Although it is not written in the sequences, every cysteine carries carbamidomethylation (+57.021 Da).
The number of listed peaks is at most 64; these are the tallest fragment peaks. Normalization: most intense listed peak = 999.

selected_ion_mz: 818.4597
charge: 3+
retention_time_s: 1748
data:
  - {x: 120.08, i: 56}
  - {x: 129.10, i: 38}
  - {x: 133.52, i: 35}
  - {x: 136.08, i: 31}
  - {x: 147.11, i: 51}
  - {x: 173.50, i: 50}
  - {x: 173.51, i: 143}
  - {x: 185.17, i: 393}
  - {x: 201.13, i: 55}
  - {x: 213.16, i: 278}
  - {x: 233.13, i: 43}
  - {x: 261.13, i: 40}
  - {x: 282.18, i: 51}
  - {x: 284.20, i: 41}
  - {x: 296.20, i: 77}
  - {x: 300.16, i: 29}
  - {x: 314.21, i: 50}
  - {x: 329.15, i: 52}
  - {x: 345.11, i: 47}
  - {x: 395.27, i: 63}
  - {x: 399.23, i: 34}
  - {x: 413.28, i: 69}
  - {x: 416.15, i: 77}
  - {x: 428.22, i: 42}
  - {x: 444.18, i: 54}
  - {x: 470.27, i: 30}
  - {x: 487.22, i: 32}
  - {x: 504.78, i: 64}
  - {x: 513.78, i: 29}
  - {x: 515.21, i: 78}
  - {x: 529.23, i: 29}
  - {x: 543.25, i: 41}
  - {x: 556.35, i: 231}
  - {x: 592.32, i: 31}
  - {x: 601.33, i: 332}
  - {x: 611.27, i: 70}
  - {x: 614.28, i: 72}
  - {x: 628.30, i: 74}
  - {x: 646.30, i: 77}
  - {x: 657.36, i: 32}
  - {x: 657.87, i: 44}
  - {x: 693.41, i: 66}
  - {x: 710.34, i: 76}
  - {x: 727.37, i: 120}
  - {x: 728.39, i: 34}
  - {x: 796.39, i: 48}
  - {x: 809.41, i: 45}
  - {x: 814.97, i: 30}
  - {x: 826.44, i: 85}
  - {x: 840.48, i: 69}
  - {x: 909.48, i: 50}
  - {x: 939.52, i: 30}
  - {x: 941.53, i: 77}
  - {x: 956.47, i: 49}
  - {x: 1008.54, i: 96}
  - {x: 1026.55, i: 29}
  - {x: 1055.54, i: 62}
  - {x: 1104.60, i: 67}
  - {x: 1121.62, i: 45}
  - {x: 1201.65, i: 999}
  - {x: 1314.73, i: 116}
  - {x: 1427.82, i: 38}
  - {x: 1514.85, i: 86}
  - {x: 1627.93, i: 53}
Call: VLADNDVVISLIPYTFHPNVVK 99%
PTMs: none | Formula: C115H181N27O32 | Monoisotopic mass: 2452.3366 Da | Share of listed intensity explained: 82% | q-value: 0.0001 | Species: Saccharomyces cerevisiae
Explained peaks: [(120.08, "Imm-F"), (129.10, "y1-H2O"), (136.08, "Imm-Y"), (147.11, "y1"), (185.17, "a2"), (201.13, "int(IS)"), (213.16, "b2"), (233.13, "int(PY-CO)"), (261.13, "int(PY)"), (284.20, "b3"), (296.20, "int(ISL-H2O)"), (300.16, "int(LAD)"), (314.21, "int(ISL)"), (329.15, "int(NDV)"), (345.11, "int(DND)"), (399.23, "b4"), (413.28, "int(VISL)"), (416.15, "int(ADND)"), (428.22, "int(NDVV)"), (444.18, "int(DNDV)"), (556.35, "y5"), (592.32, "y10-H2O++"), (601.33, "y10++"), (611.27, "b6-NH3"), (628.30, "b6"), (646.30, "int(PYTFH)"), (657.87, "y11++"), (693.41, "y6"), (710.34, "b7-NH3"), (727.37, "b7"), (809.41, "b8-NH3"), (826.44, "b8"), (840.48, "y7"), (939.52, "b9"), (941.53, "y8"), (1008.54, "b10-H2O"), (1026.55, "b10"), (1104.60, "y9"), (1121.62, "b11-H2O"), (1201.65, "y10"), (1314.73, "y11"), (1427.82, "y12"), (1514.85, "y13"), (1627.93, "y14")]

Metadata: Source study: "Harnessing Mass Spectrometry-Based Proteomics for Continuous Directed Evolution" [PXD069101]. Sample: Saccharomyces cerevisiae. Sample conditions: method: nano C18 LC, Orbitrap Fusion DDA, label-free. The digesting enzyme was trypsin. The peptide ions were fragmented by HCD.